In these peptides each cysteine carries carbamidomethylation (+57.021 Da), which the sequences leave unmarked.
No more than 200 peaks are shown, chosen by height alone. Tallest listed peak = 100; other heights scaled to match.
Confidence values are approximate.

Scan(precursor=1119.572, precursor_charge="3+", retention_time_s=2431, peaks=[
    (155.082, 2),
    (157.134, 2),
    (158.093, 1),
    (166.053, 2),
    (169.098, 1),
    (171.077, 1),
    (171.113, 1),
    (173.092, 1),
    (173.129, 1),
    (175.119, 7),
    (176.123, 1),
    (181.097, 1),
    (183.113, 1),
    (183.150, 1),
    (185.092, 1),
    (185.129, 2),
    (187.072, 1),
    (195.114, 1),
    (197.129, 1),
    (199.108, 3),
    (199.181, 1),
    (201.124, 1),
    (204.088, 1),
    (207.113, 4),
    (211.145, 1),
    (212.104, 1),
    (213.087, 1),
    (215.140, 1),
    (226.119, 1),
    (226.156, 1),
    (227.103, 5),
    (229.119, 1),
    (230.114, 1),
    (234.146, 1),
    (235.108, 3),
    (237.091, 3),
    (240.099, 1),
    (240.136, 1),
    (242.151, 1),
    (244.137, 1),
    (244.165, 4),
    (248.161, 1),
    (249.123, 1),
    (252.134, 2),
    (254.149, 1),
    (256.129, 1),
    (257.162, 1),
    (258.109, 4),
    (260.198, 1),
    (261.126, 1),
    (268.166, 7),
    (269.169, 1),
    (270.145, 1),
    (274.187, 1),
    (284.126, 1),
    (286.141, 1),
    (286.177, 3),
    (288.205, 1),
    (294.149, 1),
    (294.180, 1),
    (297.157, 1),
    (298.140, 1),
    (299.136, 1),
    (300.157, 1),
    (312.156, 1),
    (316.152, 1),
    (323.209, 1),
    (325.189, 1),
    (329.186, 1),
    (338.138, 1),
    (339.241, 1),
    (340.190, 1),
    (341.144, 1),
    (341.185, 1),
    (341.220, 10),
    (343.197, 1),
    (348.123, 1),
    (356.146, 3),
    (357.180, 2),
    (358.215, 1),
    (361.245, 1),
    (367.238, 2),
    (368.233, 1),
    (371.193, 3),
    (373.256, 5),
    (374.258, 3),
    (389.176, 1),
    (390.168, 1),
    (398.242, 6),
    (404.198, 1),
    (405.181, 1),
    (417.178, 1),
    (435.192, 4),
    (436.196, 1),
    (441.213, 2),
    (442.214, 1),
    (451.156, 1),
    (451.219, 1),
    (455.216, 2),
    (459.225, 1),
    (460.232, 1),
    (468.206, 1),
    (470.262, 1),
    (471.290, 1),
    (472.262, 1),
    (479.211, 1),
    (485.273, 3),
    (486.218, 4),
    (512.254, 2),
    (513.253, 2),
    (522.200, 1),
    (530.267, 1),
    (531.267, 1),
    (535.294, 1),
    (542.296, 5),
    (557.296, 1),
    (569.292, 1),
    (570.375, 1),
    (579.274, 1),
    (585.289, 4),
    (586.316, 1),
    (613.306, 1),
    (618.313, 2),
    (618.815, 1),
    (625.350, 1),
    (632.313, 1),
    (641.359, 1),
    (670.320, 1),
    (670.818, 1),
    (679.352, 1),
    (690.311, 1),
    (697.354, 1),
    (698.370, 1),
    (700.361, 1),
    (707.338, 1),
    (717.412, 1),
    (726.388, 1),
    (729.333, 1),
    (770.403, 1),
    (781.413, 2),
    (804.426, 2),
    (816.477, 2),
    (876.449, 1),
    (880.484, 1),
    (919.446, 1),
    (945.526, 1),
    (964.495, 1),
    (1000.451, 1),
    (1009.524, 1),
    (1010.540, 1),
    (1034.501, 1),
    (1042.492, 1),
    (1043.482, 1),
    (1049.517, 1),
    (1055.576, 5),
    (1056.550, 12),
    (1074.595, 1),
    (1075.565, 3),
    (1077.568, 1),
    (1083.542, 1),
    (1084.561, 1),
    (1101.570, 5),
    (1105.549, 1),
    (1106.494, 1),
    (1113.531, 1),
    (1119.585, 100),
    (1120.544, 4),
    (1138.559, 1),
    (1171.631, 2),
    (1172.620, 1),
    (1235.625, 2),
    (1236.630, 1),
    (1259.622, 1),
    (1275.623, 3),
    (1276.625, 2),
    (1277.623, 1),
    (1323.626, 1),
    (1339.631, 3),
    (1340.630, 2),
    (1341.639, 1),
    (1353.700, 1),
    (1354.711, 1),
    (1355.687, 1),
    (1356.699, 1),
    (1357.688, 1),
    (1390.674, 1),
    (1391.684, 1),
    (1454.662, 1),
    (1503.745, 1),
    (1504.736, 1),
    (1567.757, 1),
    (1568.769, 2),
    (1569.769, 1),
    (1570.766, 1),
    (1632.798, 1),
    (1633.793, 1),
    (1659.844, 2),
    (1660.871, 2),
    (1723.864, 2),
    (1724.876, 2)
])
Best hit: VADALTQAVAHM[Oxidation]DDLPTAM[Oxidation]SALSDLHAYKLR, 0.90
Mods: oxidation on M12 and oxidation on M19
Calculated mass: 3355.6541 Da
Share of listed intensity explained: 7%
Cleavages seen: 11 of 30
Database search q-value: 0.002
Precursor neutral mass: 3355.694 Da
Residues the ladder does not order: V1-A2, T6-A8, V9-H11, M12-D13, P16-K29
Identified fragments: [(158.093, "y1-NH3"), (171.113, "b2"), (175.119, "y1"), (176.123, "y1 M+1"), (286.141, "b3"), (288.205, "y2"), (357.180, "b4"), (470.262, "b5"), (670.320, "b13++"), (670.818, "b13++ M+1"), (770.403, "b8"), (1009.524, "y18++"), (1077.568, "b11"), (1339.631, "b13"), (1340.630, "b13 M+1"), (1341.639, "b13 M+2"), (1454.662, "b14"), (1503.745, "b15-CH4SO"), (1504.736, "b15-CH4SO M+1"), (1567.757, "b15")]

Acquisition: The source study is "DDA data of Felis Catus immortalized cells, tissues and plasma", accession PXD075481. Origin (species): Felis catus. Recorded for this sample: material: brain tissue; health: healthy. The protease here was trypsin. Run on Q Exactive HF, fragmented with HCD.